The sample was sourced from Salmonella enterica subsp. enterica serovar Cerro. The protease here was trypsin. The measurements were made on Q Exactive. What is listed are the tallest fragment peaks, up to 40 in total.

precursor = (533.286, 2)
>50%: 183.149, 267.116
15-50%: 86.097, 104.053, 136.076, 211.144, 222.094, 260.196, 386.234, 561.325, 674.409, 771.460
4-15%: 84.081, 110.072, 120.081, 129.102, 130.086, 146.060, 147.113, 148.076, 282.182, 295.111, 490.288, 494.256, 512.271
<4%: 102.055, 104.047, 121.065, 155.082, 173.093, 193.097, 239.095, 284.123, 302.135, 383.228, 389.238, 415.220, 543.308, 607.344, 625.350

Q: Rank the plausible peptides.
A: MYPIATELK - 99%

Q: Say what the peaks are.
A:
84.081 imm K-NH3
86.097 imm L/I
102.055 imm E
104.053 imm M
129.102 y1-H2O
130.086 y1-NH3
136.076 imm Y
147.113 y1
155.082 int. AT-H2O
173.093 int. AT
183.149 int. PI-CO
211.144 int. PI
260.196 y2
267.116 a2
282.182 int. PIA
284.123 int. ATE-H2O
295.111 b2
302.135 int. ATE
383.228 int. PIAT
386.234 y7++
389.238 y3
415.220 int. IATE
490.288 y4
512.271 int. PIATE
543.308 y5-H2O
561.325 y5
674.409 y6
771.460 y7

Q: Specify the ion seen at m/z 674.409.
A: m/z 674.409 is y6: the last 6 residues (IATELK), charge 1+.